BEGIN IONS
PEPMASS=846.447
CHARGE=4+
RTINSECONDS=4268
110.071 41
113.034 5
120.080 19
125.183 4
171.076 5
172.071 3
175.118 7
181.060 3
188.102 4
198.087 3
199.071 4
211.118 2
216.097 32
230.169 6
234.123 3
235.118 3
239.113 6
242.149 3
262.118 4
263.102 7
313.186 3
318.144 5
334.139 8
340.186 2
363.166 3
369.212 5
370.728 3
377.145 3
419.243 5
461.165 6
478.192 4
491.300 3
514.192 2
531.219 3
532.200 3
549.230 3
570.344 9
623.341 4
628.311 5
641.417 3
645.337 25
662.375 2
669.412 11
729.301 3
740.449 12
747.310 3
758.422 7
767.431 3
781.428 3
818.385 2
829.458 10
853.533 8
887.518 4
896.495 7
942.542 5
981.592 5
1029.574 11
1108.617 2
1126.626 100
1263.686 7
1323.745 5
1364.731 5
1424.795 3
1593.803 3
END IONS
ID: TNFDAFPDK(+229.16)VAIQLNDTHPSLAIPELMR
Probability correct: 99%
Elemental formula: C149[13C]4H241N38[15N]O45S | Calculated mass: 3381.7594 Da | Bond coverage: 15 of 27 | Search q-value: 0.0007 | Observed mass: 3381.759 Da
Peak identities: 110.071 -> imm H | 120.080 -> imm F | 175.118 -> y(1) | 188.102 -> a(2) | 198.087 -> b(2)-H2O | 199.071 -> b(2)-NH3 | 211.118 -> internal TH-CO | 216.097 -> b(2) | 230.169 -> cleaved tag | 234.123 -> internal NF-CO | 235.118 -> internal HP | 239.113 -> internal TH | 242.149 -> internal IQ | 262.118 -> internal NF | 263.102 -> internal FD | 313.186 -> internal AIQ | 334.139 -> internal FDA | 340.186 -> internal IPE | 363.166 -> b(3) | 369.212 -> internal PSLA | 377.145 -> internal NFD | 419.243 -> y(3) | 461.165 -> b(4)-NH3 | 478.192 -> b(4) | 531.219 -> b(5)-H2O | 532.200 -> b(5)-NH3 | 549.230 -> b(5) | 570.344 -> internal PDK(+229.16) | 623.341 -> y(11)-H2O²⁺ | 628.311 -> y(5)-NH3 | 645.337 -> y(5) | 669.412 -> internal PDK(+229.16)V | 740.449 -> internal PDK(+229.16)VA | 758.422 -> y(6) | 829.458 -> y(7) | 853.533 -> internal PDK(+229.16)VAI | 896.495 -> y(22)³⁺ | 942.542 -> y(8) | 1029.574 -> y(9) | 1108.617 -> y(10)-H2O | 1126.626 -> y(10) | 1263.686 -> y(11) | 1593.803 -> y(14)

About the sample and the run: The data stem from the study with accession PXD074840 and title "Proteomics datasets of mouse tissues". Species of origin: Mus musculus. Sample conditions: strain: C57BL/6N; sex: male and female mixed in TMT set. Proteins were subjected to digestion with trypsin. These are HCD spectra acquired on Orbitrap Exploris 240.